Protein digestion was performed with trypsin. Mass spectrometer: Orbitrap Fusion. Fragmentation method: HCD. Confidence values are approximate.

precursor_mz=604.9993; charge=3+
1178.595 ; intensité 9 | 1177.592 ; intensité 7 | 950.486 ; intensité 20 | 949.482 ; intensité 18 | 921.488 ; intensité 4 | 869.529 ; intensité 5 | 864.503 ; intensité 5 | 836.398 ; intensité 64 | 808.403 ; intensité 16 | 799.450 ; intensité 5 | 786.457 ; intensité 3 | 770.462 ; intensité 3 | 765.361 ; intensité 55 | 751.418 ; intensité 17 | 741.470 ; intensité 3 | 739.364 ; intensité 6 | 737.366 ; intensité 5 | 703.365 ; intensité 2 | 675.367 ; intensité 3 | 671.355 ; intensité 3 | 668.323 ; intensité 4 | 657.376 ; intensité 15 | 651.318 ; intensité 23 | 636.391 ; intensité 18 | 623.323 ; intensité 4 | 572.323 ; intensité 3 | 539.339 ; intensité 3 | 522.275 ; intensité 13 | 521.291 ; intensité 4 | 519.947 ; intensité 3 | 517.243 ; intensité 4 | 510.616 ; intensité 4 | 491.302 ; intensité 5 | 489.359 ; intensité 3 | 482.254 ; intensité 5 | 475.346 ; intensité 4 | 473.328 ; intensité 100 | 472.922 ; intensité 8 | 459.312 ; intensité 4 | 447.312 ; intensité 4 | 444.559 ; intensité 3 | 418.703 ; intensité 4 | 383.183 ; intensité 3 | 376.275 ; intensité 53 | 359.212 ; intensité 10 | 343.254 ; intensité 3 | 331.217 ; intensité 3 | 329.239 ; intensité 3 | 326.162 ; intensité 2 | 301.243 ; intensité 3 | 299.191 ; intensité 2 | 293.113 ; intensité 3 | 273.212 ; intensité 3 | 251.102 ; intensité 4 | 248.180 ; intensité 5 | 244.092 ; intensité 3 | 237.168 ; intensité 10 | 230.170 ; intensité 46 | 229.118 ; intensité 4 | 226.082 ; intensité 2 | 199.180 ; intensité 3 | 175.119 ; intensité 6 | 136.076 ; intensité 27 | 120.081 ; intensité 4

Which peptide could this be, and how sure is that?
(+229.16)-EYENALIDYPK(+229.16) (confidence 99%)

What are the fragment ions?
136.076: Y immonium | 226.082: internal EN-H2O | 229.118: internal ID | 230.170: intact tag | 237.168: y2++ | 244.092: internal EN | 293.113: internal YE | 331.217: a1 | 359.212: b1 | 376.275: y1 | 473.328: y2 | 522.275: b2 | 623.323: a3 | 636.391: y3 | 651.318: b3 | 737.366: a4 | 751.418: y4 | 765.361: b4 | 808.403: a5 | 836.398: b5 | 864.503: y5 | 921.488: a6 | 949.482: b6 | 950.486: b6 13C | 1177.592: b8 | 1178.595: b8 13C

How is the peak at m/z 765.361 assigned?
Ion b4 is the peak at m/z 765.361: the first 4 residues (EYEN), charge 1+.

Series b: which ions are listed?
b1, b2, b3, b4, b5, b6 and b8.